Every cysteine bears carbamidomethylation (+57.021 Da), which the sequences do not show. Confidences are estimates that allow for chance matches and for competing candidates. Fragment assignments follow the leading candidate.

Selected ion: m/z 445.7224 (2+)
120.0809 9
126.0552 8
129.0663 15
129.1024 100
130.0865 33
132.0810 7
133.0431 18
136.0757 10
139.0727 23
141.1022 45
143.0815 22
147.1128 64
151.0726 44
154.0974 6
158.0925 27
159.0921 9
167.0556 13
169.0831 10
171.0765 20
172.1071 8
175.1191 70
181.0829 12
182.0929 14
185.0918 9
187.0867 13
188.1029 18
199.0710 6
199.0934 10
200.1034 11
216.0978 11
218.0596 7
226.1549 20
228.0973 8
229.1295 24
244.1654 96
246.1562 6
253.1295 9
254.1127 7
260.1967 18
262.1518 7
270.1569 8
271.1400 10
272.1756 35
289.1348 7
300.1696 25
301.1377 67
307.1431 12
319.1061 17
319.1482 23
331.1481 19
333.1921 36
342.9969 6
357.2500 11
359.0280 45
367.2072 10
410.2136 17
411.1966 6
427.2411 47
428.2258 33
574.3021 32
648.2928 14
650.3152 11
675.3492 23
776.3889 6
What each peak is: 129.1024 is y(1)-18, 130.0865 is y(1)-17, 133.0431 is imm. C(cam), 147.1128 is y(1), 188.1029 is a(2), 199.0710 is b(2)-17, 216.0978 is b(2), 226.1549 is y(2)-18, 244.1654 is y(2), 319.1061 is internal-TGC, 357.2500 is y(3), 574.3021 is y(5), 675.3492 is y(6)
Possible sequences:
1. NTTGCLPK | very high, 99%
Modifications: only the fixed ones; Molecular formula: C36H63N11O13S; Theoretical neutral mass: 889.4328 Da; Error: -2.8 ppm; Bond coverage: 5 of 7; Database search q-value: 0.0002; Organism: Mus musculus; Precursor neutral mass: 889.430 Da; Stretches of unproven order: N1-T2, G4-C5

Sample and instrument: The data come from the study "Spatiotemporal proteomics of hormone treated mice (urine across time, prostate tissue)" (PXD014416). Organism of origin: Mus musculus. Sample conditions: material: prostate; treatment: untreated; time: 8 weeks. Digestion protease: trypsin. For these measurements the instrument was Q Exactive and fragmentation was done by HCD.